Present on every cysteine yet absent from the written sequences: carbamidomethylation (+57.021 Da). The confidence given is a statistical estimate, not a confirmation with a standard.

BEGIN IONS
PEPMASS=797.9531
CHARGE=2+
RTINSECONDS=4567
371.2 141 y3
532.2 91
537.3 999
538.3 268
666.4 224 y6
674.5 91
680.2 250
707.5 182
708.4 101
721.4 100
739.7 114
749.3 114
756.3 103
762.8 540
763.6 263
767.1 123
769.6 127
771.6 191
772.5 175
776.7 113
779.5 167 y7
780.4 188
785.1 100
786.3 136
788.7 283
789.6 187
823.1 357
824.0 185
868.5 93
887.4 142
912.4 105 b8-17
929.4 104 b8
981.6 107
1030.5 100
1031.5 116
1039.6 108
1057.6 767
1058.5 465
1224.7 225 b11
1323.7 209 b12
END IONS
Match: VNM[Oxidation]ILDNLPVVVPR
Probability: 0.90
Modifications: oxidation on M3; Precursor mass error: +0.2 ppm; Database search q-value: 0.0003; Observed mass: 1593.892 Da; Order not shown by the fragments: V1-N7, P9-V11, P13-R14

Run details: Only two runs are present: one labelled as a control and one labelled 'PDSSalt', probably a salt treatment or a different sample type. The protease here was trypsin. Spectra were acquired by CID fragmentation. Fragment masses are of low resolution, good to about 0.5 m/z.